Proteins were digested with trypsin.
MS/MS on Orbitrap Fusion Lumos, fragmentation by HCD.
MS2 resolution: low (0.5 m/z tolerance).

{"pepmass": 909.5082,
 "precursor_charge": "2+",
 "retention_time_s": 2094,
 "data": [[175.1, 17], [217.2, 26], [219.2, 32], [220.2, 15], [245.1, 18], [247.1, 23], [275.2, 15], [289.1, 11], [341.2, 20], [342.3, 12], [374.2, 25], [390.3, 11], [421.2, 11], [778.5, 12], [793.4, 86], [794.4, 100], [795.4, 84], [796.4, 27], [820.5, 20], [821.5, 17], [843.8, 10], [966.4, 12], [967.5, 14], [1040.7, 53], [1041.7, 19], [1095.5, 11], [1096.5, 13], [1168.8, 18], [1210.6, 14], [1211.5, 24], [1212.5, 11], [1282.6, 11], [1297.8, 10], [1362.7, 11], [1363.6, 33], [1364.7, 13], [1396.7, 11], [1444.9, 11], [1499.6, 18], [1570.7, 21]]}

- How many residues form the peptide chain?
  A total of 15 residues.

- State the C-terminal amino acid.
  K (lysine).

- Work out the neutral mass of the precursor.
  A neutral mass of 1817.002 Da follows from (m/z − 1.00728) × 2.

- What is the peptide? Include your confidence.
  MIEFEKPVIEIVDKK (0.99)

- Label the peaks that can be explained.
  1040.7 -> y9 | 217.2 -> a2 | 374.2 -> b3 | 1041.7 -> y9 13C | 1168.8 -> y10 | 245.1 -> b2 | 275.2 -> y2 | 778.5 -> b6 | 390.3 -> y3 | 1444.9 -> y12 | 1297.8 -> y11

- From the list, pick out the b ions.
  b2, b3 and b6.

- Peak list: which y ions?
  y2, y3, y9, y10, y11 and y12.

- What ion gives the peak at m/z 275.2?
  Identity of m/z 275.2: y2 - the last 2 residues (KK), charge 1+.